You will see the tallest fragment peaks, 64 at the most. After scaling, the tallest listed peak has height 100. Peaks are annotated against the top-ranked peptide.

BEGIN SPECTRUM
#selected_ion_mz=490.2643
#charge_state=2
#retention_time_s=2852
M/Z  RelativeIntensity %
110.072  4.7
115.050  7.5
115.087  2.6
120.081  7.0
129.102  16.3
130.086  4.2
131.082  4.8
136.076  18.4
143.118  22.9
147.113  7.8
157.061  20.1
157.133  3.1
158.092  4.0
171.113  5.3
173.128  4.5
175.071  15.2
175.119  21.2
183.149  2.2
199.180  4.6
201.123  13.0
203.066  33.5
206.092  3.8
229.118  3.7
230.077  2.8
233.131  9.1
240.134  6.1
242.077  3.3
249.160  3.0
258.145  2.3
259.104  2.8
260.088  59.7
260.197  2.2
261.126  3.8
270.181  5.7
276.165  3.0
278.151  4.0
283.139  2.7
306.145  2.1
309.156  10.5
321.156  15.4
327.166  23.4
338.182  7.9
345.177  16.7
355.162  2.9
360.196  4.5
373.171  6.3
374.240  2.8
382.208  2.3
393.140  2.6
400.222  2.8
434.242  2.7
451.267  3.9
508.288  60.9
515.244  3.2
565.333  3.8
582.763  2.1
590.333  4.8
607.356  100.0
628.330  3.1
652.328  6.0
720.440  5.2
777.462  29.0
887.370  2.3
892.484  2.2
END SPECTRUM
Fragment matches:
mz,ion
175.119,y1
338.182,y2
451.267,y3
508.288,y4
607.356,y5
720.440,y6
777.462,y7
892.484,y8
203.066,b2
260.088,b3
373.171,b4
158.092,y1-NH3
321.156,y2-NH3
434.242,y3-NH3
590.333,y5-NH3
242.077,b3-H2O
355.162,b4-H2O
175.071,a2
345.177,a4
143.118,internal-GI-CO
171.113,internal-GI
270.181,internal-GIV
136.076,imm(Y)
Putative peptide: SDGIVGLYR (99%)
PTMs: none
Molecular formula: C43H70N12O14
Monoisotopic mass: 978.5134 Da
Precursor error: +0.6 ppm
Cleavages seen: 8 of 8
Organism: Drosophila melanogaster

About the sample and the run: Organism of origin: Drosophila melanogaster. For digestion, trypsin was used. MS instrument: Q Exactive | fragmentation: HCD.